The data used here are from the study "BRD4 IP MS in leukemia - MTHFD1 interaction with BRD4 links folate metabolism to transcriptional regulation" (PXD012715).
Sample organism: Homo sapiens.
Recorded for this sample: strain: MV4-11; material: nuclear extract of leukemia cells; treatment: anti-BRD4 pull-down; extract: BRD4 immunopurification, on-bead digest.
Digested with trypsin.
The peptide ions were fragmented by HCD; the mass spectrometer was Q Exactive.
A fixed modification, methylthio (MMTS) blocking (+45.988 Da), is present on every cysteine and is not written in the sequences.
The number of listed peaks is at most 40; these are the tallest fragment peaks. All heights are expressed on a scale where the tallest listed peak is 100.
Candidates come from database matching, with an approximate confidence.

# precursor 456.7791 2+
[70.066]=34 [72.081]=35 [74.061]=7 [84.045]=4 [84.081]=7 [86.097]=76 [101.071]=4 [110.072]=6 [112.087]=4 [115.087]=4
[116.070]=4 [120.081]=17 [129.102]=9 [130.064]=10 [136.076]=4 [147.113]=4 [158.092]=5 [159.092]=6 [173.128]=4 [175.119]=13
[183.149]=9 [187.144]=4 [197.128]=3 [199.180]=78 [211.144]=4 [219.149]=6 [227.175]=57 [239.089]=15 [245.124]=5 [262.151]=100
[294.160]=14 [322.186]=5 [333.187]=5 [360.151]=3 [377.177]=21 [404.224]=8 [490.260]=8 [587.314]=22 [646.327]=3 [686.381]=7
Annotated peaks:
175.119  y1 +R
587.314  y5
294.160  y5++
686.381  y6 +V
227.175  b2 +LL
158.092  y1-NH3
199.180  a2
70.066  imm P
72.081  imm V
74.061  imm T
86.097  imm L/I
112.087  imm R-NH3
First choice: LLVVTDPR
Est. probability: 0.50
Other possibilities: ILVDLPSR, probability 0.10
Neutral mass: 911.544 Da